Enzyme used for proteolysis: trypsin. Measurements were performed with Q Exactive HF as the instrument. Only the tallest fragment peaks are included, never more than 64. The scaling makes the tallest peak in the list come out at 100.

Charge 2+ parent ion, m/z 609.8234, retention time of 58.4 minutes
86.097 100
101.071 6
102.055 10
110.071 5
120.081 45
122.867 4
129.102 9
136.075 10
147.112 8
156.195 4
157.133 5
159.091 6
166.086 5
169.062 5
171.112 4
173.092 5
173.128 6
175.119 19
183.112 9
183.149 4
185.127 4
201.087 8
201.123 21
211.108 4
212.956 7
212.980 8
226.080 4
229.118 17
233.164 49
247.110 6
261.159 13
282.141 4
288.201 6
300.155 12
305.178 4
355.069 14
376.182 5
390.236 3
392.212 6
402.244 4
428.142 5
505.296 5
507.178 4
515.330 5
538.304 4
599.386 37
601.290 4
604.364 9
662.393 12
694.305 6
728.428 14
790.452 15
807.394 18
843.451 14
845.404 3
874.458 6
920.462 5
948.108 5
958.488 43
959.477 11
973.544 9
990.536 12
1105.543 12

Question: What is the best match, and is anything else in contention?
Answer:
#1 IFDDEPTIIR: 99%

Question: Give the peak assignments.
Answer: y(1) +R = 175.119, y(2) +I = 288.201, y(5) +PTI = 599.386, y(6) +E = 728.428, y(7) +D = 843.451, y(8) +D = 958.488, y(9) +F = 1105.543, b(2) +IF = 261.159, b(3) +D = 376.182, a(2) = 233.164, imm. L/I = 86.097, imm. E = 102.055, imm. F = 120.081

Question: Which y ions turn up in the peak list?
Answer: y1, y2, y5, y6, y7, y8 and y9.

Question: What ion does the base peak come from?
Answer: You are looking at imm. L/I at m/z 86.097, which corresponds to the immonium ion of leucine or isoleucine.

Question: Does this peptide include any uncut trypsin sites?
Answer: No, none.

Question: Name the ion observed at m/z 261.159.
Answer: m/z: 261.159 | Ion: b(2) | Description: the first 2 residues (IF), charge 1+